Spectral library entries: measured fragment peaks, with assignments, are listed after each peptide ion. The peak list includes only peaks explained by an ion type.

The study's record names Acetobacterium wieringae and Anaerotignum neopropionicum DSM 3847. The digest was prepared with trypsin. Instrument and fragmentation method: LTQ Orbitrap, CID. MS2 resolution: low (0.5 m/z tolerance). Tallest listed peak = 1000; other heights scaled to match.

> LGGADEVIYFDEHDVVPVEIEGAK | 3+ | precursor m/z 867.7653
396.26=50 b5-H2O
422.10=98 y8 2+
624.17=93 b7-H2O
711.24=109 y13 2+
737.30=59 b8-H2O
745.40=59 y7
830.79=125 b15 2+
842.39=1000 y8 or y15 2+
880.56=62 b16 2+
923.81=304 y16 2+
941.49=216 y9
980.46=485 y17 2+
1030.18=366 y18 2+
1085.64=90 y19-H2O 2+
1094.39=153 y19 2+
1152.28=387 y20 2+
1188.00=115 y21 2+
1216.48=206 y22 2+
1244.94=249 y23 2+
Estimated probability: 0.99

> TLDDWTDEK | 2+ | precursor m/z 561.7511
187.07=164 a2
214.98=94 b2
258.09=28 y2-H2O
276.23=30 y2
330.18=28 b3
492.34=54 y4
552.82=87 precursor-H2O 2+
678.40=60 y5
714.30=37 b6-H2O
793.39=97 y6
847.29=91 b7
848.42=39 b7 isotope
908.36=1000 y7
Estimated probability: 0.99

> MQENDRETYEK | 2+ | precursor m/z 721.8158
540.40=582 y4
618.39=254 b5
656.53=147 y10 2+
669.22=321 y5
774.38=193 b6
825.49=1000 y6
826.43=261 y6 isotope
903.50=434 b7
904.50=142 b7 isotope
940.67=181 y7
1004.30=160 b8
1054.51=487 y8
1055.64=177 y8 isotope
1149.57=207 b9-H2O
1167.44=290 b9
1183.44=438 y9
1296.50=738 b10
Estimated probability: 0.99

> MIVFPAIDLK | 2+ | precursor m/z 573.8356
217.20=199 a2
244.99=214 b2
463.29=52 a4
656.36=313 y6
803.41=484 y7
887.21=138 b8
902.49=1000 y8
1015.68=44 y9
Estimated probability: 0.99

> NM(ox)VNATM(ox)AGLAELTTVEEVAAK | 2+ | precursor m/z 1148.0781
529.32=67 b5-NH3
546.14=73 b5
628.32=70 y6-H2O
646.30=224 y6
745.39=99 y7
846.50=269 y8
848.41=164 b8-NH3
865.17=139 b8
905.35=74 b9-NH3
947.48=427 y9
948.40=75 y9 isotope
1017.60=239 y20 2+
1035.09=284 b10
1060.56=442 y10
1061.44=72 y10 isotope
1091.00=72 y21 2+
1106.39=301 b11
1171.37=78 y11-H2O
1189.60=735 y11
1217.50=63 b12-H2O
1235.38=229 b12
1260.54=1000 y12
1261.61=178 y12 isotope
1330.53=130 b13-H2O
1331.44=177 b13-NH3
1348.59=175 b13
1373.57=131 y13
1430.61=745 y14
1449.46=162 b14
1501.67=433 y15
1631.56=178 b16-H2O or y16-NH3
1648.63=255 y16
1649.52=174 y16 isotope
1749.65=384 y17
1750.78=107 y17 isotope
1778.51=85 b17
1820.99=225 y18
1907.54=68 b18
1988.73=75 b19-H2O
Estimated probability: 0.90